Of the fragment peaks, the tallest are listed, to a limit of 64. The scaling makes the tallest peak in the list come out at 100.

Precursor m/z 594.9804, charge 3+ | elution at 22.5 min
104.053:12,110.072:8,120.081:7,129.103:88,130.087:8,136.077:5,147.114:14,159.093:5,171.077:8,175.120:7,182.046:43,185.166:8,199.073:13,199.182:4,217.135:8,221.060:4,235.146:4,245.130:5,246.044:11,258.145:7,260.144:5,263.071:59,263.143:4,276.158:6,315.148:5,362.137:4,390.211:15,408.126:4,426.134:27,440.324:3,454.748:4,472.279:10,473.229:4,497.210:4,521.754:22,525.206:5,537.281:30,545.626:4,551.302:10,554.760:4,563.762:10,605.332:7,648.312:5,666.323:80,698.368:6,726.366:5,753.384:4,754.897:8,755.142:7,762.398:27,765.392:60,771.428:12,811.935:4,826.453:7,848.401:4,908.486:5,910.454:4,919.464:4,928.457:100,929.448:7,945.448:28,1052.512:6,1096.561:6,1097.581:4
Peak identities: 147.114 -> y1, 276.158 -> y2, 472.279 -> y4, 771.428 -> y7, 908.486 -> y8, 454.748 -> y8(2+), 1096.561 -> y10, 605.332 -> y11(2+), 698.368 -> y12(2+), 762.398 -> y14(2+), 826.453 -> y15(2+), 551.302 -> y15(3+), 260.144 -> b2, 129.103 -> y1-H2O, 130.087 -> y1-NH3, 258.145 -> y2-H2O, 753.384 -> y14-H2O(2+), 1052.512 -> b10-NH3, 104.053 -> immonium M, 110.072 -> immonium H, 159.093 -> immonium W
Peptide matches:
1) MKGAWLSTHGELPVEK	99%
Mods: none
Precursor error: +3.3 ppm
Matched intensity: 28%
Protein: sulfate adenylyltransferase (SAMN02745219_03055, A0A1M6L4S9)
Position in protein: 206-221

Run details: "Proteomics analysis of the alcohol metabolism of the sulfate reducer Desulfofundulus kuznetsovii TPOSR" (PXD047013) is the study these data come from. Sample source (organism): Desulfofundulus sp. TPOSR. Recorded for this sample: strain: TPOSR (DSM 110707); genome: GCF_011393055.1; material: cells; treatment: lactate (20 mM) as electron donor; time: mid-exponential phase. The peptides come from proteins digested with trypsin. MS/MS on Orbitrap Exploris 480, fragmentation by HCD.